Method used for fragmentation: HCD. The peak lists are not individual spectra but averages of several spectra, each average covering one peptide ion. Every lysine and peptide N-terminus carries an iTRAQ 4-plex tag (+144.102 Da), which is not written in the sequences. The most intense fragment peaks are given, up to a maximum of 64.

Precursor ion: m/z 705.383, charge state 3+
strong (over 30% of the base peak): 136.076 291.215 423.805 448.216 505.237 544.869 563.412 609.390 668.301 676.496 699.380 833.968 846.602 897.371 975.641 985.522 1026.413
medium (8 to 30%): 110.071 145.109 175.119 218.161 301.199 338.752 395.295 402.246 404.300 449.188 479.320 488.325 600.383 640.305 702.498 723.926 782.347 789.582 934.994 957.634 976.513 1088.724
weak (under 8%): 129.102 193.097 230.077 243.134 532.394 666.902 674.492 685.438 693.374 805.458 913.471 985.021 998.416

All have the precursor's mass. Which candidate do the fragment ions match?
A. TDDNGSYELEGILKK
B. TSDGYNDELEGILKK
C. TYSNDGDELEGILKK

B - TSDGYNDELEGILKK. The matched b and y ions number 16 for A, 24 for B and 18 for C.

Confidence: 0.99
Assignments: 291.215 = y1 | 563.412 = y2 | 676.496 = y3 | 338.752 = y3²⁺ | 789.582 = y4 | 395.295 = y4²⁺ | 846.602 = y5 | 423.805 = y5²⁺ | 975.641 = y6 | 488.325 = y6²⁺ | 1088.724 = y7 | 544.869 = y7²⁺ | 609.390 = y8²⁺ | 666.902 = y9²⁺ | 723.926 = y10²⁺ | 805.458 = y11²⁺ | 833.968 = y12²⁺ | 934.994 = y14²⁺ | 448.216 = b3 | 505.237 = b4 | 668.301 = b5 | 782.347 = b6 | 897.371 = b7 | 1026.413 = b8 | 957.634 = y6-H2O | 479.320 = y6-H2O²⁺ | 600.383 = y8-H2O²⁺ | 218.161 = a1 | 640.305 = a5 | 998.416 = a8 | 699.380 = prec-H2O³⁺ | 230.077 = int ND | 243.134 = int EL | 136.076 = imm. Y | 145.109 = whole tag